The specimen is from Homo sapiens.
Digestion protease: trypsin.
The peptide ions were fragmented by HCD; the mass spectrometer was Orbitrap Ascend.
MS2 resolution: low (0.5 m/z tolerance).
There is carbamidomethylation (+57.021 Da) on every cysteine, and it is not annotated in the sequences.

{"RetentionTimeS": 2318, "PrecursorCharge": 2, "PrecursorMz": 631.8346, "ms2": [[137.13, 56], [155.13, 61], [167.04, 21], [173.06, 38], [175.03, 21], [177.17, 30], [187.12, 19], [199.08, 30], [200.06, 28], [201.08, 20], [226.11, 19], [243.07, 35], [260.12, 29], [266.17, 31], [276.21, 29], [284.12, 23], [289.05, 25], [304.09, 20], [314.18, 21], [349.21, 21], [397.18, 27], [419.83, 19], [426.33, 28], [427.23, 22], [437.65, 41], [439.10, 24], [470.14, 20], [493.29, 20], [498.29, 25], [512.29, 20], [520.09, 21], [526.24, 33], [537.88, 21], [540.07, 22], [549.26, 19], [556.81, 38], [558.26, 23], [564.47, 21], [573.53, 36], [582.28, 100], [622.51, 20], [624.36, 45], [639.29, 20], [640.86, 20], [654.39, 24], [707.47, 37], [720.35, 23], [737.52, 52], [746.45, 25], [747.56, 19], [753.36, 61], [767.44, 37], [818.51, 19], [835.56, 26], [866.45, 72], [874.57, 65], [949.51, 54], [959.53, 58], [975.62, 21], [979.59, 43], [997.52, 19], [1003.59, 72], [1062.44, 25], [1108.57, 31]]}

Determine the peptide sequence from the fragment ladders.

Precursor (2+) at m/z 631.8346: neutral mass 1261.655 Da.

y series, read from the C-terminus, starting from water plus a proton (19.018):
y(n) 155.13: +136.11 = an open gap
y(n) 284.12: +128.99 = E
y(n) 397.18: +113.06 = L/I
y(n) 624.36: +227.18 = perhaps A + R, or K/Q + V, or L/I + N (order unknown)
y(n) 737.52: +113.16 = L/I
y(n) 874.57: +137.05 = H
y(n) 1003.59: +129.02 = E
Subtract the last y ion from the whole peptide (MH+): 259.07 = perhaps C(+57.02) + V, or K/Q + M (order unknown)

b fragments, read from the N-terminus, starting with one proton (1.007):
b2 260.12: +259.11 = perhaps C(+57.02) + V, or K/Q + M (order unknown)
b4 526.24: +266.12 = perhaps E + H (order unknown)
b5 639.29: +113.05 = L/I
b6 753.36: +114.07 = N
b7 866.45: +113.09 = L/I
b8 979.59: +113.14 = L/I
b9 1108.57: +128.98 = E
MH+ - H2O - last b ion: 136.08 = an open gap

These singly charged ions give only part of the sequence: [gap 259.11]EHLNLLE[gap 136.11]. L = Leu or Ile.

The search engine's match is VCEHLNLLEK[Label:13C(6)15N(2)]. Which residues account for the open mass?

259.11 = VC[Carbamidomethyl] (calculated 259.099)
136.11 = K[Label:13C(6)15N(2)] (calculated 136.109)
Total: 1261.658 Da calculated, 1261.655 Da from the precursor.

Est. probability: 99%
Labelled peaks: 137.13 = y1-H2O, 155.13 = y1, 260.12 = b2, 284.12 = y2, 397.18 = y3, 437.65 = y7++, 493.29 = y4-NH3 or y8-H2O++, 498.29 = a4, 526.24 = b4, 582.28 = y9++, 624.36 = y5, 639.29 = b5, 737.52 = y6, 753.36 = b6, 866.45 = b7, 874.57 = y7, 979.59 = b8, 1003.59 = y8, 1108.57 = b9